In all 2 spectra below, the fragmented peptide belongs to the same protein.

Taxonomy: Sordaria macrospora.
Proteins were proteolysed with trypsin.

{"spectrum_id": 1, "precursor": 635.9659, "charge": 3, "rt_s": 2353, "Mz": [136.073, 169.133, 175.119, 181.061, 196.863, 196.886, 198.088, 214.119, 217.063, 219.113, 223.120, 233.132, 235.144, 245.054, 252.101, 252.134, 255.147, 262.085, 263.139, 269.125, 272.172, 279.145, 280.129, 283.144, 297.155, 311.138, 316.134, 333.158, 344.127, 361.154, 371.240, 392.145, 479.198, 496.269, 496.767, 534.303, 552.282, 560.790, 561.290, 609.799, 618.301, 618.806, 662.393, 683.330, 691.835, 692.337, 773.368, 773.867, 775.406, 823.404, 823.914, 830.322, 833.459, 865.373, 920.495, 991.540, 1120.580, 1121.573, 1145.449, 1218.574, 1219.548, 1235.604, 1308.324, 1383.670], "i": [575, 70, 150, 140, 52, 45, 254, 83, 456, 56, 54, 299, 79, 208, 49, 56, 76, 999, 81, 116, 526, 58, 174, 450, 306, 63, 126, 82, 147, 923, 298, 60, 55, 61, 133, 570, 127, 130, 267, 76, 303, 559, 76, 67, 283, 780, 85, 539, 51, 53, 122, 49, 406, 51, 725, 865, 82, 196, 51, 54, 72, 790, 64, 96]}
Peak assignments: 136.073 (Y immonium); 175.119 (y1); 198.088 (b2-64); 214.119 (internal-NV); 235.144 (internal-VY-28); 255.147 (y2-17); 262.085 (b2); 263.139 (internal-VY); 272.172 (y2); 283.144 (internal-YF-28); 297.155 (b3-64); 311.138 (internal-YF); 333.158 (a3); 344.127 (b3-17); 361.154 (b3); 371.240 (y3); 392.145 (internal-FN[Deamidated]E); 496.269 (y9^2); 534.303 (y4); 552.282 (y10-17^2); 560.790 (y10^2); 609.799 (y11-17^2); 618.301 (y11^2); 662.393 (y5); 683.330 (y12-17^2); 691.835 (y12^2); 773.368 (y13^2); 833.459 (y7); 920.495 (y8); 991.540 (y9); 1120.580 (y10); 1218.574 (y11-17); 1235.604 (y11)
Best hit: M[Oxidation]NVYFN[Deamidated]EASGNKYVPR
ID confidence: 98%

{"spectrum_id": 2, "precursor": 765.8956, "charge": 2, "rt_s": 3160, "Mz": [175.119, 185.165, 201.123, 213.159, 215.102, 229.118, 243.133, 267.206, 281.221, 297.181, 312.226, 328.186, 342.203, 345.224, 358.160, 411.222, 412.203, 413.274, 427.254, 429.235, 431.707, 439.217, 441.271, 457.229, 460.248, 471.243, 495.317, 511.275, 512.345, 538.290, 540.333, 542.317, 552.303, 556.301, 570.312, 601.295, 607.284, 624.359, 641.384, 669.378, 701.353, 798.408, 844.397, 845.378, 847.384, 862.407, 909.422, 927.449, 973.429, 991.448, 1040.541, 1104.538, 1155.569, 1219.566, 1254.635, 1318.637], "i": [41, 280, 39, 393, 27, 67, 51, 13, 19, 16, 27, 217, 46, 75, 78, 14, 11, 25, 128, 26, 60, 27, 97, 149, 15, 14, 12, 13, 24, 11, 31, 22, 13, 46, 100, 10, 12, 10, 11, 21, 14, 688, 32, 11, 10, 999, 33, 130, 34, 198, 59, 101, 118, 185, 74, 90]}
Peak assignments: 175.119 (y1); 185.165 (a2); 201.123 (internal-DL-28); 213.159 (b2); 215.102 (internal-VD); 229.118 (internal-DL); 243.133 (internal-LE); 312.226 (b3); 328.186 (internal-LVD); 345.224 (y3); 358.160 (internal-DLE); 427.254 (b4); 431.707 (y8^2); 441.271 (internal-LVDL); 457.229 (internal-VDLE); 460.248 (y4); 512.345 (a5); 540.333 (b5); 607.284 (y5); 641.384 (a6); 669.378 (b6); 701.353 (y7-64); 798.408 (y8-64); 844.397 (y8-18); 845.378 (y8-17); 862.407 (y8); 927.449 (y9-64); 973.429 (y9-18); 991.448 (y9); 1040.541 (y10-64); 1104.538 (y10); 1219.566 (y11); 1254.635 (y12-64); 1318.637 (y12)
Best hit: VLVDLEPGTM[Oxidation]DAVR
ID confidence: 98%

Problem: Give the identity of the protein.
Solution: Tubulin beta chain (SMACR_00640, A0A8S8ZB69).

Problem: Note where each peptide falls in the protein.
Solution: MNVYFNEASGNKYVPR (1-16), VLVDLEPGTMDAVR (18-31).

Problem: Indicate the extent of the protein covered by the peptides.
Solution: The protein has 401 residues and they cover 30 of them (7%).